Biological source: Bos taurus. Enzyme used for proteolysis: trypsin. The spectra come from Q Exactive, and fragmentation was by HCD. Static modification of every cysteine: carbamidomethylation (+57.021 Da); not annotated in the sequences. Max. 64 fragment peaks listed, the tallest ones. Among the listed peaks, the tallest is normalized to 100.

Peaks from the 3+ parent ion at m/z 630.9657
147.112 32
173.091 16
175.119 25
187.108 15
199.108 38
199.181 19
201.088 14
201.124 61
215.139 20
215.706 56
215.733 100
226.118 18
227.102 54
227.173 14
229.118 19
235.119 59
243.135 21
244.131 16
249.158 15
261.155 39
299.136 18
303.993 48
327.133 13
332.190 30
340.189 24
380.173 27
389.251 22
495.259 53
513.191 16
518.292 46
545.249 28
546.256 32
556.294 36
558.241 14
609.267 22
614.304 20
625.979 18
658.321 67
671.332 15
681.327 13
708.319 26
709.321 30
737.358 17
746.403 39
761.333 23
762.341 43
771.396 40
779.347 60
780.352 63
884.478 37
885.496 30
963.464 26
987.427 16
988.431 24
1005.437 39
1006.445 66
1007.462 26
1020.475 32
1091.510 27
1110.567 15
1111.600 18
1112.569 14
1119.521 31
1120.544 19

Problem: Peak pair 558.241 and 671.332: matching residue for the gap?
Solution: It works out to 113.091, which fits leucine or isoleucine (L/I) (residue mass 113.084).

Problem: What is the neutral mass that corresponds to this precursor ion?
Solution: Taking the proton mass 1.00728 off the m/z and then multiplying by 3 gives 1889.875 Da.

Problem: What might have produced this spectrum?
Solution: DLEEALEAGGCDLETLR
Posterior probability: 0.99

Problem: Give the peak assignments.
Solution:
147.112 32 unassigned
173.091 16 unassigned
175.119 25 y1
187.108 15 unassigned
199.108 38 unassigned
199.181 19 unassigned
201.088 14 unassigned
201.124 61 a2
215.139 20 unassigned
215.706 56 unassigned
215.733 100 unassigned
226.118 18 unassigned
227.102 54 unassigned
227.173 14 unassigned
229.118 19 b2
235.119 59 unassigned
243.135 21 unassigned
244.131 16 unassigned
249.158 15 unassigned
261.155 39 unassigned
299.136 18 unassigned
303.993 48 unassigned
327.133 13 unassigned
332.190 30 unassigned
340.189 24 unassigned
380.173 27 unassigned
389.251 22 y3
495.259 53 unassigned
513.191 16 unassigned
518.292 46 y4
545.249 28 unassigned
546.256 32 y10(2+)
556.294 36 unassigned
558.241 14 b5
609.267 22 unassigned
614.304 20 unassigned
625.979 18 unassigned
658.321 67 y12-H2O(2+)
671.332 15 b6
681.327 13 unassigned
708.319 26 unassigned
709.321 30 unassigned
737.358 17 unassigned
746.403 39 y6
761.333 23 unassigned
762.341 43 unassigned
771.396 40 unassigned
779.347 60 unassigned
780.352 63 unassigned
884.478 37 unassigned
885.496 30 unassigned
963.464 26 y8
987.427 16 unassigned
988.431 24 unassigned
1005.437 39 unassigned
1006.445 66 unassigned
1007.462 26 unassigned
1020.475 32 y9
1091.510 27 y10
1110.567 15 unassigned
1111.600 18 unassigned
1112.569 14 unassigned
1119.521 31 unassigned
1120.544 19 unassigned
Likely also present: HPYFYAPELLYYANK, charge 3, m/z 630.31; its peaks: 147.11 [y1], 235.12 [b2], 261.16 [y2], 332.19 [y3], 495.26 [y4], 545.25 [b4], 779.35 [b6]